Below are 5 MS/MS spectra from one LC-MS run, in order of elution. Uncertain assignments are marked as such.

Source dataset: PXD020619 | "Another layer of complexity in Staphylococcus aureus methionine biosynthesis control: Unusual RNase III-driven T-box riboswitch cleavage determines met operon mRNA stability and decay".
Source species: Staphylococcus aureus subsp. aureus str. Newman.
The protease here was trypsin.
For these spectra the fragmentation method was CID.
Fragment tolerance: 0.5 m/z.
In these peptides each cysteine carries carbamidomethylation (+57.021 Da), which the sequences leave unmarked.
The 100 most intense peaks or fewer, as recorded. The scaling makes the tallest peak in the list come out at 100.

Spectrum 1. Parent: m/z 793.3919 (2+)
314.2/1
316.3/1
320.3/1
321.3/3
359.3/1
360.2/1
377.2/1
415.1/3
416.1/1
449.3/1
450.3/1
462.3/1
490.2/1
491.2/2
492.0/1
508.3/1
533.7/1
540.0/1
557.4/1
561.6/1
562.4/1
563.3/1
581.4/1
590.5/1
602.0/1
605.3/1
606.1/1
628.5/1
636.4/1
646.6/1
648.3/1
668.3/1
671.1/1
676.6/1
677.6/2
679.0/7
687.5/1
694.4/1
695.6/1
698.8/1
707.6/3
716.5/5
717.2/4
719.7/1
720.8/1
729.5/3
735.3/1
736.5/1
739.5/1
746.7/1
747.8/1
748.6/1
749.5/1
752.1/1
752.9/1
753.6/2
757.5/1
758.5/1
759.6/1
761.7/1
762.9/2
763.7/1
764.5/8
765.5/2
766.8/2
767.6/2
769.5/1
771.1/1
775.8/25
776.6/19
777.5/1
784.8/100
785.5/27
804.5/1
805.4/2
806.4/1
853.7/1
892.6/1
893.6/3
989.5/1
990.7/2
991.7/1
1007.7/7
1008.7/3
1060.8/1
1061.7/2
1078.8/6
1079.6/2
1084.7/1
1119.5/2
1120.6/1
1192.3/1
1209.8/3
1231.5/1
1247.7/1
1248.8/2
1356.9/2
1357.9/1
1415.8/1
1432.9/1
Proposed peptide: QTFMANESNIER(+10)K(+8) [99%]
Fragment ions: 321.3 = y2 | 764.5 = y6 | 893.6 = y7 | 1007.7 = y8 | 1078.8 = y9 | 1209.8 = y10 | 679.0 = y11²⁺ | 729.5 = y12²⁺ | 716.5 = b12²⁺ | 491.2 = b4-NH3 | 805.4 = b7-NH3 | 1119.5 = b10-NH3 | 784.8 = prec-H2O²⁺ | 492.0 = b4-NH3 isotope | 765.5 = y6 isotope | 806.4 = b7-NH3 isotope | 1008.7 = y8 isotope | 1079.6 = y9 isotope | 1120.6 = b10-NH3 isotope

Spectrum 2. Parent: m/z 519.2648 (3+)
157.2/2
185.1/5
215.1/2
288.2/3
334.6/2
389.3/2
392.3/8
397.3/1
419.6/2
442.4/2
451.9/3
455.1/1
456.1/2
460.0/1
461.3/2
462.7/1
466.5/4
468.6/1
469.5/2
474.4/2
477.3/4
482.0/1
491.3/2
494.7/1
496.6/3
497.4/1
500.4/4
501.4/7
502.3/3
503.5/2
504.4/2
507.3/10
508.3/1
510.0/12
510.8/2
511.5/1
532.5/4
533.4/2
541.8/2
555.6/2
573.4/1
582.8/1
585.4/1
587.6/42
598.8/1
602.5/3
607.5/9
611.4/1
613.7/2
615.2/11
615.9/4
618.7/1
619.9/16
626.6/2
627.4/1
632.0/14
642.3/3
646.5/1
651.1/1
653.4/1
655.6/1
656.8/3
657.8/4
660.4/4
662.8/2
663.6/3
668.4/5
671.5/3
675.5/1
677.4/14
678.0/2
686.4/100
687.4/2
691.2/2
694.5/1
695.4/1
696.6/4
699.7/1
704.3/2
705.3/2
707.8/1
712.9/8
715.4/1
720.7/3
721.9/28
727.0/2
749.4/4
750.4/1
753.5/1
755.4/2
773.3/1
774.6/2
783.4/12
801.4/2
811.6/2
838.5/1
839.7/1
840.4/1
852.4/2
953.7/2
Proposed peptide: LAGTMEGLN(deam)GDVIHK [99%]
Fragment ions: 668.4 = y6 | 783.4 = y7 | 392.3 = y7²⁺ | 477.3 = y9²⁺ | 541.8 = y10²⁺ | 607.5 = y11²⁺ | 657.8 = y12²⁺ | 686.4 = y13²⁺ | 721.9 = y14²⁺ | 185.1 = b2 | 660.4 = b7 | 677.4 = y13-H2O²⁺ | 712.9 = y14-H2O²⁺ | 642.3 = b7-H2O | 755.4 = b8-H2O

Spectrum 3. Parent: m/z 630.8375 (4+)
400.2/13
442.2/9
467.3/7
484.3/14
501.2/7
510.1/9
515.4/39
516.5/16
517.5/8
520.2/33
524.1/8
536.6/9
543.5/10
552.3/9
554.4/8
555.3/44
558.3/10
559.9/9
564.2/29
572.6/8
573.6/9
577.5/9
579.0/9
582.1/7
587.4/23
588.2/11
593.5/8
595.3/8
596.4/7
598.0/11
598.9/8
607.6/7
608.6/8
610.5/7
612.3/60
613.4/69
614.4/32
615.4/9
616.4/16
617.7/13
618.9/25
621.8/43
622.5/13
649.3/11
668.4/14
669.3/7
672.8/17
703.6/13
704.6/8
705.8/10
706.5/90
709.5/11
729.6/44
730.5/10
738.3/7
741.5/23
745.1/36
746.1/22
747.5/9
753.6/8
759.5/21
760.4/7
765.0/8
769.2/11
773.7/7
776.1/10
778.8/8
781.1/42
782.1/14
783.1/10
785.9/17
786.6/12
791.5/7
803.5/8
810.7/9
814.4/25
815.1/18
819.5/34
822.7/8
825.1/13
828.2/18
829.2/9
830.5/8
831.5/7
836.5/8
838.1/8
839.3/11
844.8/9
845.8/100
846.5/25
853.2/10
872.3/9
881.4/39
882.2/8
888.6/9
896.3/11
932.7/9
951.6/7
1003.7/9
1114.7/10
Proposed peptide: VK(+8)EIK(+8)DNPAAYVLLGYNDTTNR(+10) [99%]
Fragment ions: 400.2 = y3 | 501.2 = y4 | 616.4 = y5 | 672.8 = b12²⁺ | 729.6 = b13²⁺ or b6 | 896.3 = b16²⁺ or y16²⁺

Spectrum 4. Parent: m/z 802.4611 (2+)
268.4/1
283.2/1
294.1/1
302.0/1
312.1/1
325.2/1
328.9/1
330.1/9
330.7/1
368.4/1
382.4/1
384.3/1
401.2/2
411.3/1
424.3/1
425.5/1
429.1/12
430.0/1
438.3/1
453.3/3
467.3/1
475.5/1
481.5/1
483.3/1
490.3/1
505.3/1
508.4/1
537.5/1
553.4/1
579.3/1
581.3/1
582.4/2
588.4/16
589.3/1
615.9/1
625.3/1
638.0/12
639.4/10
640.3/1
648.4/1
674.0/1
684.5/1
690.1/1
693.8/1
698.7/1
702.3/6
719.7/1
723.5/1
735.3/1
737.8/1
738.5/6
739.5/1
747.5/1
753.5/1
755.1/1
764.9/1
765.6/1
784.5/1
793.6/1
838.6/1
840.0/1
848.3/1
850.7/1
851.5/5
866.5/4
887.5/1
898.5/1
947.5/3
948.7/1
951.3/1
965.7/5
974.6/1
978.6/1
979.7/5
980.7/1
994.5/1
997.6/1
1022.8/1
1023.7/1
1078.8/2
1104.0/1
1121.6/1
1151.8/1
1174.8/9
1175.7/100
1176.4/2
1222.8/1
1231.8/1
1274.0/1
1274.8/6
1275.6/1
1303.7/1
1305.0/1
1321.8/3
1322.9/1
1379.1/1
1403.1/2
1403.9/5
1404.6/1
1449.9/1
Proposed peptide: TVEVPVQLVGEAVGAK(+8) [99%]
Fragment ions: 453.3 = y5 | 582.4 = y6 | 639.4 = y7 | 738.5 = y8 | 851.5 = y9 | 979.7 = y10 | 1175.7 = y12 | 588.4 = y12²⁺ | 1274.8 = y13 | 638.0 = y13²⁺ | 1403.9 = y14 | 330.1 = b3 | 429.1 = b4 | 866.5 = b8 | 965.7 = b9 | 1321.8 = b13 | 947.5 = b9-H2O | 401.2 = a4 | 430.0 = b4 isotope | 640.3 = y7 isotope | 739.5 = y8 isotope | 980.7 = y10 isotope | 1322.9 = b13 isotope

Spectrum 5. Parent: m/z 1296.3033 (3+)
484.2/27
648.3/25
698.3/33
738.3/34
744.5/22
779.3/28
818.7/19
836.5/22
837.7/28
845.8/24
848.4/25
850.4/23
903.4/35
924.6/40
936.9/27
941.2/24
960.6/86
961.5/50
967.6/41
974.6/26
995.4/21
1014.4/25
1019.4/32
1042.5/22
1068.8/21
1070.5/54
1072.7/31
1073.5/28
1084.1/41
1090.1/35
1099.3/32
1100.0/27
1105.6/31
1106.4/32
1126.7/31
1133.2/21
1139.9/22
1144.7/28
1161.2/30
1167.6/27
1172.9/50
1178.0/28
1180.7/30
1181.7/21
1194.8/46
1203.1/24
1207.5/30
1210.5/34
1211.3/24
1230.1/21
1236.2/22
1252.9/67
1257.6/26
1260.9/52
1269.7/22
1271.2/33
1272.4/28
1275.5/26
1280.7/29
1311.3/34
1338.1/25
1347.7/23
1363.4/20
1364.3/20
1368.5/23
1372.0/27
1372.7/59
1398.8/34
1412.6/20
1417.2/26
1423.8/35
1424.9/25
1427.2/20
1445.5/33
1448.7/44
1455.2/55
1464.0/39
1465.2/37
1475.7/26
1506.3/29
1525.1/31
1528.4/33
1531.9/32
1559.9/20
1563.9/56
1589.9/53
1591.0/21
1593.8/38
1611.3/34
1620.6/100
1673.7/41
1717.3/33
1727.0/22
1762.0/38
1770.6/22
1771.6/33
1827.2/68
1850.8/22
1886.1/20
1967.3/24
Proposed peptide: unknown